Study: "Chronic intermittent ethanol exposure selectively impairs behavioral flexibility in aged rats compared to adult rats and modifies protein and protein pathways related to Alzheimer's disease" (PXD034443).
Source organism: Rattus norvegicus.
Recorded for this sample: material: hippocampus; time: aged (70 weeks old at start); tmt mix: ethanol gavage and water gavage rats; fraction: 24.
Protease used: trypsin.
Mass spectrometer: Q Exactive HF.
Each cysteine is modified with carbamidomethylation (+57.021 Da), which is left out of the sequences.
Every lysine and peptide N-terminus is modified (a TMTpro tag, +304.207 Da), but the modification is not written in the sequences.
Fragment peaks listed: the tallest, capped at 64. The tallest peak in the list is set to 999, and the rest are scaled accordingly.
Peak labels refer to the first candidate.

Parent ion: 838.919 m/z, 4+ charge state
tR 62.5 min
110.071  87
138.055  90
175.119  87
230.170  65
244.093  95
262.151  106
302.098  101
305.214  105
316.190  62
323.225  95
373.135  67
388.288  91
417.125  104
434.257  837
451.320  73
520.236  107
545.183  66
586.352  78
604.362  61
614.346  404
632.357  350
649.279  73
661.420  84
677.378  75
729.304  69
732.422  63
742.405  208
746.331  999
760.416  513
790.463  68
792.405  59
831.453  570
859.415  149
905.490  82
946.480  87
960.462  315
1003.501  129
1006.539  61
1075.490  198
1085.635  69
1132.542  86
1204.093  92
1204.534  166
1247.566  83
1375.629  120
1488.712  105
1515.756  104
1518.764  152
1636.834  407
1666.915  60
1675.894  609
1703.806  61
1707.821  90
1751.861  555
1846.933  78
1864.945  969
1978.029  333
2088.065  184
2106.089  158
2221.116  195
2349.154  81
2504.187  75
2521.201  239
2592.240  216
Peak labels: y1 +R = 175.119; y2 +S = 262.151; y4 +EE = 520.236; y5 +E = 649.279; y6 +P = 746.331; y7 +L = 859.415; y8 +T = 960.462; y9 +D = 1075.490; y10 +E = 1204.534; y11 +K = 1636.834; y12 +D = 1751.861; y13 +L = 1864.945; y14 +I = 1978.029; y15 +Q = 2106.089; y16 +D = 2221.116; y18^2 +GE = 1204.093; b1 +E = 434.257; b3 +PT = 632.357; b4 +Q = 760.416; b5 +A = 831.453; b6 +D = 946.480; b7 +G = 1003.501; b8 +E = 1132.542; b9 +D = 1247.566; b10 +Q = 1375.629; b11 +I = 1488.712; y6-NH3 = 729.304; y13-H2O = 1846.933; y15-H2O = 2088.065; y19-H2O = 2504.187; b3-H2O = 614.346; b4-H2O = 742.405; a3 = 604.362; a4 = 732.422; internal DQ = 244.093; internal DGE = 302.098; internal EDQ = 373.135; internal DGED = 417.125; internal LDK = 661.420; internal DKE = 677.378; internal LDKE = 790.463; internal DKED = 792.405; whole tag = 305.214
Sequences that fit:
1. EPTQADGEDQILDKEDTLPEEESR (0.99)
Formula: C128[13C]14H228N32[15N]4O56
Monoisotopic mass: 3351.6451 Da
Share of listed intensity explained: 79%
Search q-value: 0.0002
Protein: Erythrocyte membrane protein band 4.1-like 2 (Epb41l2, A0A0G2K162)
Residues: 101-124
Taxon: Rattus norvegicus